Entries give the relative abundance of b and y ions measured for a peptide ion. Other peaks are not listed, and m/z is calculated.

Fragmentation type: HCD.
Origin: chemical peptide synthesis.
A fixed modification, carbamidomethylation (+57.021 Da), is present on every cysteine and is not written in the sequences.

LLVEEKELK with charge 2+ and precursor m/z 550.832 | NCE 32
147.11 11 y1
227.18 71 b2
260.20 18 y2
326.24 5 b3
388.21 3 y6(2+)
389.24 7 y3
437.75 40 y7(2+)
455.29 2 b4
494.29 25 y8(2+)
517.33 12 y4
584.33 1 b5
646.38 21 y5
775.42 55 y6
841.47 10 b7
874.49 100 y7
954.55 2 b8
987.57 14 y8

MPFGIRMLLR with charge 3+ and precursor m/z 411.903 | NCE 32
175.12 18 y1
288.20 2 y2
401.29 1 y3
429.77 25 y7(2+)
503.30 67 y8(2+)
532.33 4 y4
551.83 100 y9(2+)

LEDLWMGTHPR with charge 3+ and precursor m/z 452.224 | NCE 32
175.12 19 y1
205.12 2 y3(2+)
243.13 26 b2
272.17 41 y2
284.15 4 y5(2+)
349.67 5 y6(2+)
358.16 26 b3
409.23 14 y3
442.71 9 y7(2+)
499.26 4 y8(2+)
510.28 10 y4
556.77 4 y9(2+)
567.30 97 y5
621.29 3 y10(2+)
657.32 1 b5
698.34 100 y6
884.42 34 y7
997.50 2 y8

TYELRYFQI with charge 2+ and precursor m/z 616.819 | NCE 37
132.10 14 y1
260.16 6 y2
265.12 33 b2
394.16 9 b3
663.35 30 b5
726.39 32 y5
826.41 15 b6
839.48 40 y6
968.52 100 y7
973.48 21 b7
1101.54 8 b8
1131.58 10 y8

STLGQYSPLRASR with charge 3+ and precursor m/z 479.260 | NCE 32
175.12 4 y1
189.09 8 b2
333.19 1 y3
350.22 3 y6(2+)
393.73 6 y7(2+)
475.26 19 y8(2+)
539.29 14 y9(2+)
567.80 100 y10(2+)
624.35 60 y11(2+)
674.87 2 y12(2+)

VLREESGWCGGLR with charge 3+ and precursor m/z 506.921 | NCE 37
175.12 33 y1
201.63 1 y4(2+)
213.16 10 b2
281.64 8 y5(2+)
288.20 6 y2
345.22 11 y3
369.26 5 b3
374.68 16 y6(2+)
402.25 84 y4
446.71 28 y8(2+)
479.24 2 b8(2+)
498.30 4 b4
511.23 20 y9(2+)
559.26 4 b9(2+)
562.28 100 y5
575.75 23 y10(2+)
587.77 9 b10(2+)
627.35 13 b5
653.80 89 y11(2+)
710.34 8 y12(2+)
714.38 8 b6
748.36 8 y6
771.40 60 b7
805.38 6 y7
892.41 2 y8
957.48 12 b8